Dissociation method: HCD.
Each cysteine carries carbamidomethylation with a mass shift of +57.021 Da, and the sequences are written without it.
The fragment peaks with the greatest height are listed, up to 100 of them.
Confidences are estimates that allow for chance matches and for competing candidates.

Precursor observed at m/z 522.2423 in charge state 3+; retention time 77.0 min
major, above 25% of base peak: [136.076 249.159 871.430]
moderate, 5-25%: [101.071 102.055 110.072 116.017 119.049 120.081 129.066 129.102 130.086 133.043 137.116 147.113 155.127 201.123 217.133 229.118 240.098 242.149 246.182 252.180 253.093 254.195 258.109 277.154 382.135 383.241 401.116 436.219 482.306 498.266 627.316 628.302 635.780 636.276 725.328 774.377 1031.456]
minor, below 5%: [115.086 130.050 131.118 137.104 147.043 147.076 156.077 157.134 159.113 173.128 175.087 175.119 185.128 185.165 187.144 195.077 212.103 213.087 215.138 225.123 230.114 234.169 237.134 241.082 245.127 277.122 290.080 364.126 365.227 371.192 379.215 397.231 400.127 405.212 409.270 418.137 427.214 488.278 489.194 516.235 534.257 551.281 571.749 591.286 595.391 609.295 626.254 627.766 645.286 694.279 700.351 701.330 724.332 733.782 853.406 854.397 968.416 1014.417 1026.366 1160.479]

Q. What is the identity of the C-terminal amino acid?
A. K = lysine.

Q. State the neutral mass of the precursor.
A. Neutral mass: 1563.705 Da; formula: (m/z − 1.00728) × 3.

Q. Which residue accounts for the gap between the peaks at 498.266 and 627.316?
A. A gap of 129.050 fits glutamate (E), residue mass 129.043.

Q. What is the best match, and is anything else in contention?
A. YLQQ[+0.9840]CPFEDHVK (0.90) / YLQ[+0.9840]QCPFEDHVK (0.10)
The site of the modification is ambiguous.

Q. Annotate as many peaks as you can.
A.
y1+: 147.113
y2+: 246.182
y3+: 383.241
y4+: 498.266
y5+: 627.316
y6+: 774.377
y7+: 871.430
y7++: 436.219
y8+: 1031.456
y8++: 516.235
y11++: 701.330
b2+: 277.154
b3+: 405.212
b4+: 534.257
b5+: 694.279
y1-H2O+: 129.102
y1-NH3+: 130.086
y3-H2O+: 365.227
y5-H2O+: 609.295
y7-NH3+: 854.397
y7-H2O++: 427.214
y9-H2O++: 571.749
y10-H2O++: 635.780
y10-NH3++: 636.276
a2+: 249.159
internal PF-CO: 217.133
internal QQ[+0.9840]-CO: 230.114
internal HV: 237.134
internal LQ: 242.149
internal PF: 245.127
internal DH: 253.093
internal QQ[+0.9840]: 258.109
internal Q[+0.9840]C: 290.080
internal EDH-H2O: 364.126
internal LQQ[+0.9840]: 371.192
internal EDH: 382.135
internal QQ[+0.9840]C: 418.137
internal PFEDH: 626.254
internal PFEDHV: 725.328
imm(Q): 101.071
imm(E): 102.055
imm(H): 110.072
imm(F): 120.081
imm(C(cam)): 133.043
imm(Y): 136.076